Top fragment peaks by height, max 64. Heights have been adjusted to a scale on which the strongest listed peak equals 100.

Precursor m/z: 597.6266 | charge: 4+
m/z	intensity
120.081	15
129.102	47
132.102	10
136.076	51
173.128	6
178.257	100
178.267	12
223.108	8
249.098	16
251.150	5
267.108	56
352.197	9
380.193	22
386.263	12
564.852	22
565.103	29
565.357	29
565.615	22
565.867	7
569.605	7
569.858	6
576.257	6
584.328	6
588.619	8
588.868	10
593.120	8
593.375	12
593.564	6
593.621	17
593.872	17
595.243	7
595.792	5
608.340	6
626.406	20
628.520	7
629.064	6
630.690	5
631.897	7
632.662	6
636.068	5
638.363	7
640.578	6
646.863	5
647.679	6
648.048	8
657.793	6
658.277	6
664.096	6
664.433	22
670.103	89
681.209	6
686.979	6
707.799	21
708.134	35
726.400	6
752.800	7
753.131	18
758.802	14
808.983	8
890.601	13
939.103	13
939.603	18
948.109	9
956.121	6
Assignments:
mz,ion
132.102,y1 +L
386.263,y6++
890.601,y14++
956.121,y15++ +M
670.103,y16+++ +P
707.799,y17+++ +L
267.108,b2 +(+42.01)-SH
380.193,b3 +L
808.983,b13++
752.800,b18+++
249.098,b2-H2O
352.197,a3
593.120,precursor-H2O++++
593.375,precursor-H2O++++ isotope
593.621,precursor-H2O++++ 2nd isotope
593.872,precursor-H2O++++ 3rd isotope
708.134,y17+++ isotope
753.131,b18+++ isotope
Suggested sequence: (+42.01)-SHLPMKLLRKKIEKRNLKL
Certainty: 0.90
Competing matches: none close
Modifications: acetylation on the N-terminus; Precursor mass error: +2.1 ppm; Explained intensity: 38%; Bonds covered: 6 of 18; Protein: ATP-dependent RNA helicase DDX18 (DDX18, Q9NVP1); Protein positions: 2-20

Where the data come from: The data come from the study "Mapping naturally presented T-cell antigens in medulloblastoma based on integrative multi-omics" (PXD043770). This sample is of Homo sapiens origin. Conditions of this sample: material: brain tumor tissue; clinical group: medulloblastoma; extract: HLA class II immunoprecipitation (Tü39 and L243). The spectra come from peptides that were not subjected to protease digestion. Instrument = Orbitrap Fusion Lumos; fragmentation = HCD.